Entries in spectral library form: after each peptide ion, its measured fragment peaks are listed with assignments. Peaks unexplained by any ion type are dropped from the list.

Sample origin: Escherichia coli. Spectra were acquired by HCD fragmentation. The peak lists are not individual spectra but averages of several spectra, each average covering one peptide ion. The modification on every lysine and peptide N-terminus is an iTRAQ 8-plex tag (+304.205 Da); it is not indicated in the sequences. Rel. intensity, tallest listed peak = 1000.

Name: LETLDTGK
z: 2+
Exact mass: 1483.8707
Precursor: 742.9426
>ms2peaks
- mz 305.213 y 649 ann tag ion
- mz 390.302 y 215 ann a1
- mz 418.297 y 1000 ann b1
- mz 451.320 y 461 ann y1
- mz 508.344 y 215 ann y2
- mz 547.343 y 446 ann b2
- mz 609.390 y 445 ann y3
- mz 648.390 y 232 ann b3
- mz 724.416 y 202 ann y4
- mz 876.506 y 332 ann b5
- mz 938.552 y 169 ann y6
- mz 1067.598 y 220 ann y7
Match probability: 99%